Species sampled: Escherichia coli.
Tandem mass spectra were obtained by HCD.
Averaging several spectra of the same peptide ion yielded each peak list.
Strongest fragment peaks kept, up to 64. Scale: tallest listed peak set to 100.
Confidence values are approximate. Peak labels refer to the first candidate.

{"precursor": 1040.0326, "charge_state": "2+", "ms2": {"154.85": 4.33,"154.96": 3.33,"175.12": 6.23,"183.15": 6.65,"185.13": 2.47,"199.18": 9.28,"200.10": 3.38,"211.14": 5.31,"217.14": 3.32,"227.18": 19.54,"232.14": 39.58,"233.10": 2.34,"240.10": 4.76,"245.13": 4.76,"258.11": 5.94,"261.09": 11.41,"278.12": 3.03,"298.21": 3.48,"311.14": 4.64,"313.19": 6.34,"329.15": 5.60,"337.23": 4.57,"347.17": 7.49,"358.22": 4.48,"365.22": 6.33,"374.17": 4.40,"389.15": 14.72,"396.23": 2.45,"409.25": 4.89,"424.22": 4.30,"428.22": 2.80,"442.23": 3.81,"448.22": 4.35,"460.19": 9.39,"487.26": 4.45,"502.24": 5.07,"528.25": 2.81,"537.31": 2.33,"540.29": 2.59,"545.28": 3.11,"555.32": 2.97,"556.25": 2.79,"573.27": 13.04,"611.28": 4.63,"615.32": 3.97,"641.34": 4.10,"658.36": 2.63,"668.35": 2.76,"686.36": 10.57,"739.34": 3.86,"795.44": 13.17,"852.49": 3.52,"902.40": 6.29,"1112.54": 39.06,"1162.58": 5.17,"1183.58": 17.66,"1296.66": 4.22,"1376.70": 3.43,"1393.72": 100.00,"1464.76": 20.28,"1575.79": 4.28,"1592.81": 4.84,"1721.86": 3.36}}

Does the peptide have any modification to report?
Yes, it has deamidation on N16.

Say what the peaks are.
175.12: y(1) +R
232.14: y(2) +G
347.17: y(3) +N(deam)
448.22: y(4) +T
611.28: y(5) +Y
739.34: y(6) +Q
902.40: y(7) +Y
1112.54: y(9) +PI
1183.58: y(10) +A
1296.66: y(11) +I
1393.72: y(12) +P
1464.76: y(13) +A
1592.81: y(14) +Q
1721.86: y(15) +E
227.18: b(2) +IL
358.22: b(3) +M
487.26: b(4) +E
615.32: b(5) +Q
686.36: b(6) +A
1376.70: y(12)-NH3
1575.79: y(14)-NH3
668.35: b(6)-H2O
199.18: a(2)
658.36: a(6)
183.15: int. PI-CO
185.13: int. IA
200.10: int. QA
211.14: int. PI
217.14: int. LM-CO
233.10: int. ME-CO
240.10: int. EQ-H2O
245.13: int. LM
258.11: int. EQ
261.09: int. ME
311.14: int. EQA-H2O
329.15: int. EQA
374.17: int. LME
389.15: int. MEQ
460.19: int. MEQA
502.24: int. LMEQ
556.25: int. YQYT

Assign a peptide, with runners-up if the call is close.
ILMEQAPIAPIYQYTN(deam)GR [99%]

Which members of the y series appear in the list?
y1, y2, y3, y4, y5, y6, y7, y9, y10, y11, y12, y13, y14 and y15.